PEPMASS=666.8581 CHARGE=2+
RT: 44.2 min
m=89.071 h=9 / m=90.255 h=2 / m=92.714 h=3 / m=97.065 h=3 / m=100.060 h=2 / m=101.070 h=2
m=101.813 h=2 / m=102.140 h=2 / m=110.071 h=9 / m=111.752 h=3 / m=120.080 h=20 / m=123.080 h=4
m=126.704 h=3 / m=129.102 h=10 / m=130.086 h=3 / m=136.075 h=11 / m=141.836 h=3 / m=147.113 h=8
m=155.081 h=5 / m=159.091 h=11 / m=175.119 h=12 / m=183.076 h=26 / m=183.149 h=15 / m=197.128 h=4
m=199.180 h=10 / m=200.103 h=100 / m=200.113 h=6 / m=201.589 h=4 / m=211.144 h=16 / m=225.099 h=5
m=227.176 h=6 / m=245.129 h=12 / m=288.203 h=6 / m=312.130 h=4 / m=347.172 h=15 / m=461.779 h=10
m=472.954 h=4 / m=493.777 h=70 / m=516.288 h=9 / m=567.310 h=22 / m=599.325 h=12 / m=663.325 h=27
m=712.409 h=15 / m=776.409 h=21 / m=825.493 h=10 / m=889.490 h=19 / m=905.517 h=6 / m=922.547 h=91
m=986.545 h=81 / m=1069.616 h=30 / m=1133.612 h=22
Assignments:
175.119 → y1 +R
288.203 → y2 +L
516.288 → y4 +NN
663.325 → y5 +M[Oxidation]
776.409 → y6 +I
889.490 → y7 +L
986.545 → y8 +P
493.777 → y8^2
1133.612 → y9 +F
567.310 → y9^2
200.103 → b2 +AQ
347.172 → b3 +F
599.325 → y5-CH4SO
712.409 → y6-CH4SO
825.493 → y7-CH4SO
922.547 → y8-CH4SO
461.779 → y8-CH4SO^2
1069.616 → y9-CH4SO
183.076 → b2-NH3
183.149 → int(PL-CO)
199.180 → int(LI-CO)
211.144 → int(PL)
227.176 → int(LI)
245.129 → int(FP)
101.070 → imm(Q)
120.080 → imm(F)
Hits:
* AQFPLIM[Oxidation]NNLR (very high, 99%)
Molecular formula: C59H97N17O16S; Calculated mass: 1331.7020 Da; Precursor error: -0.3 ppm; Matched intensity: 84%; Backbone bonds with an ion: 8 of 10; Residues whose order the peaks leave open: A1-Q2

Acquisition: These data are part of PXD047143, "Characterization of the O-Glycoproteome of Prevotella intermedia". Taxon: Prevotella intermedia ATCC 25611 = DSM 20706. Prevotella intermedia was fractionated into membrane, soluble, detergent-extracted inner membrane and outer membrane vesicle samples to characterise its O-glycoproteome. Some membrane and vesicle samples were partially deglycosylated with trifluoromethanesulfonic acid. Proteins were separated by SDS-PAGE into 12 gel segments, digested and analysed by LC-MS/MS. The sample: strain: ATCC 25611. Peptides were produced with trypsin as the protease. Acquired on Orbitrap Fusion Lumos.